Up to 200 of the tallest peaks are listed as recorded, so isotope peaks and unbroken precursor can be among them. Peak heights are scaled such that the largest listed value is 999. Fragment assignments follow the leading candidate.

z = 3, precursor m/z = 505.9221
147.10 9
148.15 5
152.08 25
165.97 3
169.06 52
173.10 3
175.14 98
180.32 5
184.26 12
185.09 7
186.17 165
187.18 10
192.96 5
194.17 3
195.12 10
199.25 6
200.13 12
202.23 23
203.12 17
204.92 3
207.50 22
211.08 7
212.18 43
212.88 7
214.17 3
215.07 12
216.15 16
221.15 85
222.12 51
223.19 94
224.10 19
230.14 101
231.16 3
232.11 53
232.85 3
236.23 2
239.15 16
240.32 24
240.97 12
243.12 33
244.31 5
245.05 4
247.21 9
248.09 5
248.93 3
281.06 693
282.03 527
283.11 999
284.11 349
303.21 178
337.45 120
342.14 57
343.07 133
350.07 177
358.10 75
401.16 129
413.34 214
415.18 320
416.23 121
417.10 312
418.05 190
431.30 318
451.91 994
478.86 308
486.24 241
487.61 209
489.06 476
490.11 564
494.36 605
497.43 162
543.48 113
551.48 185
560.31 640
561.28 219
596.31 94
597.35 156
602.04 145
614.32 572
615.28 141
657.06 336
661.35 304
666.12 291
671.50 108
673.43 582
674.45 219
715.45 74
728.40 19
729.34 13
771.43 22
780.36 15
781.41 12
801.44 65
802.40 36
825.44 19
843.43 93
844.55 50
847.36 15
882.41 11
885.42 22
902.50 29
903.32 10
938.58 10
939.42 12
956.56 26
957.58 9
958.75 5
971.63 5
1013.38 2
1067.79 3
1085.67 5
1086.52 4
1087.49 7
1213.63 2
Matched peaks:
* 175.14 = y1
* 303.21 = y2
* 152.08 = y2^2
* 431.30 = y3
* 560.31 = y4
* 673.43 = y5
* 337.45 = y5^2
* 801.44 = y6
* 401.16 = y6^2
* 902.50 = y7
* 451.91 = y7^2
* 551.48 = y9^2
* 602.04 = y10^2
* 666.12 = y11^2
* 186.17 = b2
* 415.18 = b4
* 486.24 = b5
* 614.32 = b6
* 715.45 = b7
* 358.10 = b7^2
* 843.43 = b8
* 956.56 = b9
* 478.86 = b9^2
* 543.48 = b10^2
* 671.50 = b12^2
* 885.42 = y7-NH3
* 169.06 = b2-NH3
* 596.31 = b6-H2O
* 413.34 = b8-H2O^2 or y3-H2O
* 416.23 = b4 M+1
* 561.28 = y4 M+1
* 615.28 = b6 M+1
* 674.45 = y5 M+1
* 802.40 = y6 M+1
* 844.55 = b8 M+1
* 903.32 = y7 M+1
* 957.58 = b9 M+1
Proposed peptide: GQQTAQTQLEQQR
Conf.: 99%
Modifications: none; Elemental formula: C60H102N22O24; Monoisotopic mass: 1514.7437 Da; Error: +0.5 ppm; Explained intensity: 50%; Cleavages seen: 11 of 12; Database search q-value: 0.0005; Species: Saccharomyces cerevisiae; Precursor neutral mass: 1514.744 Da; Residues whose order the peaks leave open: G1-Q2

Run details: Species of origin: Saccharomyces cerevisiae. The study asks whether the histone H3K4 methyltransferase complex SET1C/COMPASS interacts with and methylates the SWI/SNF remodeler subunit Snf2 in vivo. GFP-tagged Snf2 was affinity-purified with GFP nanobodies from wild-type and set1 deletion yeast strains (three biological replicates each, plus untagged controls), and co-purifying proteins and modifications were identified by LC-MS/MS. Sample details: material: Snf2-GFP affinity purification; extract: GFP nanobody pull-down, in-gel trypsin digest. Cleaved with trypsin. The instrument in this experiment was Orbitrap Fusion. MS2 resolution: low (0.5 m/z tolerance).